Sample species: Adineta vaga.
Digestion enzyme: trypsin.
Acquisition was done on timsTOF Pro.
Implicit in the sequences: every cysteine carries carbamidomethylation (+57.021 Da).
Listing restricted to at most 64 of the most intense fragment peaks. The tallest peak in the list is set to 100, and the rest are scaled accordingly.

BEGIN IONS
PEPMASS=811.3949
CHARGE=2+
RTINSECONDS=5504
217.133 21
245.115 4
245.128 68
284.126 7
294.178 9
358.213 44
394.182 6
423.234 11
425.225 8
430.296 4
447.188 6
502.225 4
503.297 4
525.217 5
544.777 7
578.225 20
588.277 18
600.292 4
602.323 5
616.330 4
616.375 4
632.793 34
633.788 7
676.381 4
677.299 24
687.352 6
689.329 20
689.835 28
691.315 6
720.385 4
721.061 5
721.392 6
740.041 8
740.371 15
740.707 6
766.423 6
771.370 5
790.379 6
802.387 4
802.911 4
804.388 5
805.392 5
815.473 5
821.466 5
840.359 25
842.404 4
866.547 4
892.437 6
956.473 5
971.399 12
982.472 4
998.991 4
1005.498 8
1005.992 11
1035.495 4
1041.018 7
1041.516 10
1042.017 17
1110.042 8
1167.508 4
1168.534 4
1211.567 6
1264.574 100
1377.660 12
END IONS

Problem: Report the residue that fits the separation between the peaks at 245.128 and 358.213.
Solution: Spacing 113.085 -> leucine or isoleucine (L/I), residue mass 113.084.

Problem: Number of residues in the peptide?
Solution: Residues: 13.

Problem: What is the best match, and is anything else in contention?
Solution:
* PFIPADYMVYMFK: 99%

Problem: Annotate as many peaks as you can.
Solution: y2 (294.178) | y3 (425.225) | y4 (588.277) | y5 (687.352) | y9 (1167.508) | y10 (1264.574) | y10^2 (632.793) | y11 (1377.660) | y11^2 (689.329) | b2 (245.128) | b3 (358.213) | b7 (804.388) | a2 (217.133) | prec-18^2 (802.387) | internal YMV (394.182) | internal PADY (447.188) | internal MVYM (525.217) | internal PADYM (578.225) | internal PADYMV (677.299) | y11^2 isotope (689.835) | b7 isotope (805.392)

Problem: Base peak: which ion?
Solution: That peak, m/z 1264.574, is y10: the last 10 residues (PADYMVYMFK), charge 1+.

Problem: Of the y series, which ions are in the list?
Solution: y2, y3, y4, y5, y9, y10 and y11.

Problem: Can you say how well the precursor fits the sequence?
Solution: +2.0 ppm, based on a calculated m/z of 811.3933.